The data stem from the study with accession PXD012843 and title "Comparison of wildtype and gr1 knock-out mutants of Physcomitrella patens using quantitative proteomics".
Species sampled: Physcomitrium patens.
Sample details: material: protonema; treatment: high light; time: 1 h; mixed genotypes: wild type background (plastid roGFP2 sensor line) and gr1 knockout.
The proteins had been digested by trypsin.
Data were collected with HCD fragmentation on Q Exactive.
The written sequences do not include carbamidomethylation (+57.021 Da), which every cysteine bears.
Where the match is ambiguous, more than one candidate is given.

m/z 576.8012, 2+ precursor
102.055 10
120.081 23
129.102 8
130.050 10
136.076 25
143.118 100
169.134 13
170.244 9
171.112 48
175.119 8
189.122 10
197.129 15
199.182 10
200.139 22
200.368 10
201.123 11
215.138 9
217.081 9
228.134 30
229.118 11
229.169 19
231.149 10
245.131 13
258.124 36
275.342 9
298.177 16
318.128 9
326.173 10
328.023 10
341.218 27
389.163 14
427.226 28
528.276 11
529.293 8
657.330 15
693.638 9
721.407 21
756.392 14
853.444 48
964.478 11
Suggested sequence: GIEPVEFSFK [very strong, 99%]
PTMs: none
Chemical formula: C55H81N11O16
Bonds covered: 5 of 9
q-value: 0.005
Organism: Physcomitrium patens
Measured neutral mass: 1151.588 Da
Residues the ladder does not order: G1-I2, F7-K10
Ion assignments: 528.276 is y4, 657.330 is y5, 756.392 is y6, 853.444 is y7, 427.226 is y7++, 171.112 is b2, 129.102 is y1-H2O, 964.478 is y8-H2O, 143.118 is a2, 169.134 is int. PV-CO, 197.129 is int. PV, 201.123 is int. VE-CO, 229.118 is int. VE, 326.173 is int. EPV, 102.055 is immonium E, 120.081 is immonium F